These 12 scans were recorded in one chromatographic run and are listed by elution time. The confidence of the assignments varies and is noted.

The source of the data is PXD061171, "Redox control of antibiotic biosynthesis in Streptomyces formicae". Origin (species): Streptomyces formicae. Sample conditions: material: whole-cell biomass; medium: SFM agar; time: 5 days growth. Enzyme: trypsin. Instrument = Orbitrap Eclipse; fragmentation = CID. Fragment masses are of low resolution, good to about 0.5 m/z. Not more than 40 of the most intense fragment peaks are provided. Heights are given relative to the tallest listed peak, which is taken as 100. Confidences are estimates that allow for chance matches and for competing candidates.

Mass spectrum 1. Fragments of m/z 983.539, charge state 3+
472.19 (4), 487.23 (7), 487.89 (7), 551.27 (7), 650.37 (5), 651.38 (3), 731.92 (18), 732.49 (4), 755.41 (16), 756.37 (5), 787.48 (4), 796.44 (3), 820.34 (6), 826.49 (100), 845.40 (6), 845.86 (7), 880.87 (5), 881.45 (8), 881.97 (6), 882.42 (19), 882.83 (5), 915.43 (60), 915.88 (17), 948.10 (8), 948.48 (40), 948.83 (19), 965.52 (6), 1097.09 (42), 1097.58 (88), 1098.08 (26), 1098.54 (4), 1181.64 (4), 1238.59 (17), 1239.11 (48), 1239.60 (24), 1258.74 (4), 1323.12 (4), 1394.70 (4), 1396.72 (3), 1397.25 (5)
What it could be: {"(tmtpro)-RGIAVGDEGNSETVAK(tmtpro)PADPAVVS via the M+1 peak": "85%"}
Assignments: 472.19 [y5+]; 487.23 [b7++]; 731.92 [b16+++]; 755.41 [y8+]; 756.37 [y8+ 13C]; 826.49 [b19+++]; 845.40 [b14++]; 880.87 [b15++]; 882.42 [b21+++]; 915.43 [b22+++]; 948.48 [b23+++]; 1097.58 [b16++]; 1239.11 [b19++]; 1258.74 [y10+]

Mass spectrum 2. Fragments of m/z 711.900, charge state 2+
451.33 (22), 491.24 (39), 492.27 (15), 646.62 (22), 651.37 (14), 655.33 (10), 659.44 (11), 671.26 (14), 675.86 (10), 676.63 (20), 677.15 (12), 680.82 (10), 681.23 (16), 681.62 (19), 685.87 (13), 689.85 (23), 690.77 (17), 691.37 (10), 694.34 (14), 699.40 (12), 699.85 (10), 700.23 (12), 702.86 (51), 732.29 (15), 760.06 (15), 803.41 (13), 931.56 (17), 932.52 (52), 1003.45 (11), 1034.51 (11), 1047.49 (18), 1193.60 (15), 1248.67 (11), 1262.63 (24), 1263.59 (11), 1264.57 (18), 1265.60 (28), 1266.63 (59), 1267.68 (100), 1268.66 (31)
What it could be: {"(tmtpro)-ADAGIATELTR via the M+1 peak": "15%", "(tmtpro)-WPAFAASRGR": "15%"}
More than one sequence is compatible with the scan.
Assignments, assuming the first: 491.24 [b2+]; 492.27 [b2+ 13C]; 702.86 [precursor-H2O++]; 732.29 [b5+]; 803.41 [y7+ or b6+]; 931.56 [y9+]

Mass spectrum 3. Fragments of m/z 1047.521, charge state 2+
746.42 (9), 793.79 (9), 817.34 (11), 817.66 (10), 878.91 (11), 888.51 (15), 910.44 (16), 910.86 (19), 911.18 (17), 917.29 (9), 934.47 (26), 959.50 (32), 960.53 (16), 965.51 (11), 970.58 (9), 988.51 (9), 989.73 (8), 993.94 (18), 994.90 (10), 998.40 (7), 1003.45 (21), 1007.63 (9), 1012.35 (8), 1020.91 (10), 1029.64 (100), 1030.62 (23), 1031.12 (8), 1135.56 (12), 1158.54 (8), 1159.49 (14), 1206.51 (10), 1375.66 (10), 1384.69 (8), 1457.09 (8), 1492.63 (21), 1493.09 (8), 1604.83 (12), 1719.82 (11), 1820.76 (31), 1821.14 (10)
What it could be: {"(tmtpro)-VAEAAAAAAQSEGTADTPSA via the M+1 peak": "45%", "(tmtpro)-VAEAAAAAAQ(deam)SEGTADTPSA": "40%"}
Either deamidation, or the instrument picked a heavier isotope.
Assignments, assuming the first: 746.42 [b5+]; 817.34 [b6+]; 888.51 [b7+]; 917.29 [y10-H2O+]; 959.50 [b8+]; 960.53 [b8+ 13C]; 1158.54 [b10+]

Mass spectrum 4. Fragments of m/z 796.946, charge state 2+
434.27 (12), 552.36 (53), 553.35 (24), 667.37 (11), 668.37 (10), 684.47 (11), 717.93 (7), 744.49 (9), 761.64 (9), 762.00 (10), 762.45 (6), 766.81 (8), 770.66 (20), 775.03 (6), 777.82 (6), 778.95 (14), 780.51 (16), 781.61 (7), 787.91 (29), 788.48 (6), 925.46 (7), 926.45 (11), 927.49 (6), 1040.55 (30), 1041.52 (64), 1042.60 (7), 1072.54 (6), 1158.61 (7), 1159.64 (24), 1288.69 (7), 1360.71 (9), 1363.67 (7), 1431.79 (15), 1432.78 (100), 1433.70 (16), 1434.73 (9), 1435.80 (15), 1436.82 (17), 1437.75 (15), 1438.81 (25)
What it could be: {"(tmtpro)-ESGSFLDTK(tmtpro) via the M+1 peak": "99%"}
Assignments: 434.27 [b1+]; 552.36 [y2+]; 553.35 [y2+ 13C]; 667.37 [y3+]; 780.51 [y4+]; 781.61 [y4+ 13C]; 925.46 [b6+]; 1040.55 [b7+]; 1158.61 [y8+]

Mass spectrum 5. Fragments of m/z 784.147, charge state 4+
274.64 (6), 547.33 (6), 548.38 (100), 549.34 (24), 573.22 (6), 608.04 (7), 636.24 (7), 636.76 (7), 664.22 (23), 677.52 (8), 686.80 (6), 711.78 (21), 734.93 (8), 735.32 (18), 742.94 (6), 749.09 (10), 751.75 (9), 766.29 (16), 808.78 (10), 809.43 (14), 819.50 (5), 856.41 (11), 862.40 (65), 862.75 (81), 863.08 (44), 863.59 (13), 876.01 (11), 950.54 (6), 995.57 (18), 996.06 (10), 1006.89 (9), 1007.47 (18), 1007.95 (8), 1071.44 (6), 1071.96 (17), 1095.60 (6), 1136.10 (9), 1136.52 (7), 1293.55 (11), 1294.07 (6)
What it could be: {"(tmtpro)-ESGHVTVWATEDPADLEEGQEPK(tmtpro) via the M+1 peak": "90%"}
Assignments: 274.64 [y2++]; 548.38 [y2+]; 549.34 [y2+ 13C]; 636.24 [b9++]; 677.52 [y3+]; 686.80 [b10++]; 751.75 [b11++]; 808.78 [b12++]; 862.75 [y5+]; 950.54 [b15++]; 1007.47 [b16++]; 1071.96 [b17++]; 1136.10 [b18++]; 1293.55 [b21++]

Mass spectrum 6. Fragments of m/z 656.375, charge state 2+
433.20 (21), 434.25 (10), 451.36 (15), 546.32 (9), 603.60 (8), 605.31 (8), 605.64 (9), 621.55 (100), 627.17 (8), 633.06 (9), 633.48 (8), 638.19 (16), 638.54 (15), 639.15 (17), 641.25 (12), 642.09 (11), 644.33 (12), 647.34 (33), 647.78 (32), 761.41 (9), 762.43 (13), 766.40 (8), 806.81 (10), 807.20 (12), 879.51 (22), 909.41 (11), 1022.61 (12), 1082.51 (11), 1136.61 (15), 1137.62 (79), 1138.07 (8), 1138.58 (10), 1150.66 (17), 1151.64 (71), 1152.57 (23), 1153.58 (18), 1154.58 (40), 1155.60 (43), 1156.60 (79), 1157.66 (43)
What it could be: {"(tmtpro)-QISQFLDR via the M+1 peak": "35%", "(tmtpro)-QISQ(deam)FLDR": "10%"}
Either deamidation, or the instrument picked a heavier isotope.
Assignments, assuming the first: 433.20 [b1+]; 546.32 [b2+]; 605.31 [a3+]; 633.48 [b3+]; 647.34 [precursor-H2O++]; 647.78 [precursor-NH3++]; 761.41 [b4+]; 1136.61 [b7+]

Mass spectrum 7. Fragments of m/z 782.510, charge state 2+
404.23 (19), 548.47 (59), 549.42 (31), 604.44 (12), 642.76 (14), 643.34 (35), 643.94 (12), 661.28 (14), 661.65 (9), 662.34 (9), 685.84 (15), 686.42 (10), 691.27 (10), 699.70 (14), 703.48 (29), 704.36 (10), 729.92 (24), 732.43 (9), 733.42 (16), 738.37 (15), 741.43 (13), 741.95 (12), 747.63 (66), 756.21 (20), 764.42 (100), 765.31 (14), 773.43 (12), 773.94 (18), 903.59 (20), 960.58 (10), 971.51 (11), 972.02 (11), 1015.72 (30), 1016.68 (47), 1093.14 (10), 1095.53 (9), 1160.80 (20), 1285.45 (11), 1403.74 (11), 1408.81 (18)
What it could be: {"(tmtpro)-VTVVQ(deam)ALPK(tmtpro)": "70%", "(tmtpro)-VTVVQALPK(tmtpro) via the M+1 peak": "20%"}
Either deamidation, or the instrument picked a heavier isotope.
Assignments, assuming the first: 404.23 [b1+]; 548.47 [y2+]; 604.44 [b3+]; 643.34 [y3-H2O+]; 703.48 [b4+]; 704.36 [b4+ 13C]; 732.43 [y4+]; 773.43 [precursor-H2O++]; 903.59 [b6+]; 960.58 [y6+]; 1016.68 [b7+]; 1160.80 [y8+]

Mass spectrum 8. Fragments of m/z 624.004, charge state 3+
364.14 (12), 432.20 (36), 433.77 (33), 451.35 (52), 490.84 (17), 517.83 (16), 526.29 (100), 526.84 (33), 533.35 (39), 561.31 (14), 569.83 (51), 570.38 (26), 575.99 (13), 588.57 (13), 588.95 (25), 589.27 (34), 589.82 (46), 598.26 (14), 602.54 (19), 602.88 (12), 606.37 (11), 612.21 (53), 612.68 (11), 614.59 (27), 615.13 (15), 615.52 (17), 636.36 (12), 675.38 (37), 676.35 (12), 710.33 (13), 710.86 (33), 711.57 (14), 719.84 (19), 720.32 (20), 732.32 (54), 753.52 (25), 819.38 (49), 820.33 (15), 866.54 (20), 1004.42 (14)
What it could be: {"(tmtpro)-SFTLLNASGGN(deam)AGTVR": "80%"}
Assignments: 432.20 [y4+]; 569.83 [b8++]; 598.26 [b9++]; 675.38 [y7+]; 676.35 [y7+ 13C]; 710.86 [b12-H2O++]; 719.84 [b12++]; 732.32 [y8+]; 753.52 [b4+]; 819.38 [y9+]; 820.33 [y9+ 13C]; 866.54 [b5+]; 1004.42 [y11+]

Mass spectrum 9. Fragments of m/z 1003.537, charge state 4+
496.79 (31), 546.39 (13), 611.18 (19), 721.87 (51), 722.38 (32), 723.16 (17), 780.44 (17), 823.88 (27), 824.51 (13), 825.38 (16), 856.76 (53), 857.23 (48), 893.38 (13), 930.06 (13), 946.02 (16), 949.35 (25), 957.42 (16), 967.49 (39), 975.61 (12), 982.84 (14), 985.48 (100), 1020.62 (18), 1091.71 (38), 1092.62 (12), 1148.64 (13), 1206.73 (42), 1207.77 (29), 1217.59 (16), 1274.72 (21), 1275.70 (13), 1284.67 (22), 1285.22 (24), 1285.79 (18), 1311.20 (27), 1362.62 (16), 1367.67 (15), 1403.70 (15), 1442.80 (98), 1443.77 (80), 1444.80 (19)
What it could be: {"(tmtpro)-FGLTGLVVDPDAQGQQAPVAAEVPAGPYDALLEAAVR via the M+1 peak": "90%"}
Assignments: 496.79 [b7++]; 546.39 [b8++]; 721.87 [y14++]; 780.44 [b5+]; 824.51 [y8-H2O+]; 957.42 [y9+]; 1091.71 [b8+]; 1092.62 [b8+ 13C]; 1206.73 [b9+]; 1207.77 [b9+ 13C]; 1217.59 [y11+]; 1274.72 [y12+]; 1275.70 [y12+ 13C]; 1284.67 [b23++]; 1442.80 [y14+]; 1443.77 [y14+ 13C]

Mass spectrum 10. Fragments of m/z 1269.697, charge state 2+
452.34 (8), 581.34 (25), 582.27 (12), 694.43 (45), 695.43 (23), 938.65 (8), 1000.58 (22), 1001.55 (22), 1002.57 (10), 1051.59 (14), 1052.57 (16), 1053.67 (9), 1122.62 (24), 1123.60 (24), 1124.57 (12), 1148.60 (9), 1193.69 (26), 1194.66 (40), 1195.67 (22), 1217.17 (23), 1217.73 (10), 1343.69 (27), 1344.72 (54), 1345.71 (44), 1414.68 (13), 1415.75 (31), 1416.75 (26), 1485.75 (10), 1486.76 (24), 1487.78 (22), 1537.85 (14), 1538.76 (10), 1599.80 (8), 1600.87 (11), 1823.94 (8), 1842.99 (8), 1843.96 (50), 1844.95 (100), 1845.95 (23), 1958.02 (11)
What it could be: {"(tmtpro)-FELPFLAAPMDSVVSPATAIR via the M+2 peak": "90%"}
Assignments: 452.34 [b1+]; 581.34 [b2+]; 582.27 [b2+ 13C]; 694.43 [b3+]; 695.43 [b3+ 13C]; 938.65 [b5+]; 1000.58 [y10+]; 1051.59 [b6+]; 1122.62 [b7+]; 1193.69 [b8+]; 1343.69 [y13+]; 1414.68 [y14+]; 1485.75 [y15+]; 1842.99 [y18+]

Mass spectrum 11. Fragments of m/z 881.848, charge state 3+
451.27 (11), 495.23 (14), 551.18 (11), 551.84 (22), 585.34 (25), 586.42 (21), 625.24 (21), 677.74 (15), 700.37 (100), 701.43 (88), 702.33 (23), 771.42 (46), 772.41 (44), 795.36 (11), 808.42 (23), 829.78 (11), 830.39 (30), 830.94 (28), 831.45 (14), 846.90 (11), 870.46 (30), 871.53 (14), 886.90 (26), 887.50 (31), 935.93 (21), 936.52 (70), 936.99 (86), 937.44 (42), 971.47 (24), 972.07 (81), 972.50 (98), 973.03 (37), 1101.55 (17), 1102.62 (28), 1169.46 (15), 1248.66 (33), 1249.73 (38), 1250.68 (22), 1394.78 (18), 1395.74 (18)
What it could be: {"(tmtpro)-GQ(deam)LATAAALFPELALVADPTVLR via the M+1 peak": "50%", "(tmtpro)-GQLATAAALFPELALVADPTVLR via the M+2 peak": "40%"}
Either deamidation, or the instrument picked a heavier isotope.
Assignments, assuming the first: 495.23 [b8++]; 551.84 [b9++]; 585.34 [y5+]; 700.37 [y6+]; 771.42 [y7+]; 795.36 [b13++]; 830.94 [b14++]; 870.46 [y8+]; 871.53 [y8+ 13C]; 887.50 [b15++]; 936.99 [b16++]; 971.47 [b8-H2O+]; 972.07 [b17++]; 1102.62 [b9+]; 1249.73 [b10+]; 1250.68 [b10+ 13C]

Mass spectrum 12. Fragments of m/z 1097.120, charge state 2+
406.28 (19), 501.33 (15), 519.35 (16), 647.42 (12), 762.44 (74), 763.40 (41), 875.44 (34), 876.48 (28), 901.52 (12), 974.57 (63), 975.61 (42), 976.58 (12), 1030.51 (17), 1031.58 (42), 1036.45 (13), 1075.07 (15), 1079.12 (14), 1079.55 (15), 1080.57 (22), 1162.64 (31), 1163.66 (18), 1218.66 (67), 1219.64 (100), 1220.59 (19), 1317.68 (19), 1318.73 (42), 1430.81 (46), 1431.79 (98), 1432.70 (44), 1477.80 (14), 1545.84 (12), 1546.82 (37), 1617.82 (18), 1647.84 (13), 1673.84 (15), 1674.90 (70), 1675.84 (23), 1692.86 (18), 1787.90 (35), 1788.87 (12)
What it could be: {"(tmtpro)-TIGADLVGMSTVLEAIAAR via the M+1 peak": "99%"}
Assignments: 406.28 [b1+]; 501.33 [y5+ or b2-H2O+]; 519.35 [b2+]; 647.42 [b4+]; 762.44 [b5+]; 763.40 [b5+ 13C]; 875.44 [b6+]; 974.57 [b7+]; 975.61 [b7+ 13C]; 1030.51 [y10+]; 1031.58 [b8+]; 1162.64 [b9+]; 1163.66 [b9+ 13C]; 1218.66 [y12+]; 1317.68 [y13+]; 1430.81 [y14+]; 1431.79 [b12-H2O+]; 1432.70 [b12-H2O+ 13C]; 1545.84 [y15+]; 1673.84 [y17+]